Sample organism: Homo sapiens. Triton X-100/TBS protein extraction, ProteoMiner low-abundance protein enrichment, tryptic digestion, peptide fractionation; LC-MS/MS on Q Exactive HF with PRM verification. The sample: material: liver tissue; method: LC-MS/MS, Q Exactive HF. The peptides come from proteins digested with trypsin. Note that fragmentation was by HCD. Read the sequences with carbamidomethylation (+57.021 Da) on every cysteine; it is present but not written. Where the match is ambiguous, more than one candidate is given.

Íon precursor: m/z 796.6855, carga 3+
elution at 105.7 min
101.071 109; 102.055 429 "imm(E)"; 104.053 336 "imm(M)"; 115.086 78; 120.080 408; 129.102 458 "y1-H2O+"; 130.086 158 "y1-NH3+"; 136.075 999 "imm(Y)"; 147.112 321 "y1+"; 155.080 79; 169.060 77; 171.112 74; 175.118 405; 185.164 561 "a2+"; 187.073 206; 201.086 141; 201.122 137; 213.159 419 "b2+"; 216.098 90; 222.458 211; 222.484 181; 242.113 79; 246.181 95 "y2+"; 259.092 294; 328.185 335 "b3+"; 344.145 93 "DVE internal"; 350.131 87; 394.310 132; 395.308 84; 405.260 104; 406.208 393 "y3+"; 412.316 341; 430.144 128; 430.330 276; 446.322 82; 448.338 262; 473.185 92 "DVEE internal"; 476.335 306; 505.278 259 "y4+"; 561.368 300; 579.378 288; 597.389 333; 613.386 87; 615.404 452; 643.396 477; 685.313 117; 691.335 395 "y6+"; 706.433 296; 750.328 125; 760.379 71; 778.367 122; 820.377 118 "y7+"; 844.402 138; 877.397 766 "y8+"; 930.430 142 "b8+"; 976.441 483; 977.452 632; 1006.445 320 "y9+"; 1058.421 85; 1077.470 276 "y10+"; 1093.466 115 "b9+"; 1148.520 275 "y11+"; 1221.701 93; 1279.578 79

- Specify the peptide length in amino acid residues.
  A total of 21 residues.

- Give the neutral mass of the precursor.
  2387.035 Da; that is (m/z − 1.00728) times 3.

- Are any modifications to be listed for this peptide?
  Yes, oxidation on M10.

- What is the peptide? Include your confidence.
  LVDVEEMNYM[Oxidation]AAEGEGEVCVK
Assignment confidence: 85%
Could also be: LVDVEEM[Oxidation]NYMAAEGEGEVCVK 15%

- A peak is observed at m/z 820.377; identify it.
  The signal at m/z 820.377 corresponds to y7+, namely the last 7 residues (EGEVCVK), charge 1+.

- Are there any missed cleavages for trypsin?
  No missed cleavages.

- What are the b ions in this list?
  b2, b3, b8 and b9.

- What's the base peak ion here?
  The ion imm(Y) accounts for m/z 136.075: the immonium ion of tyrosine.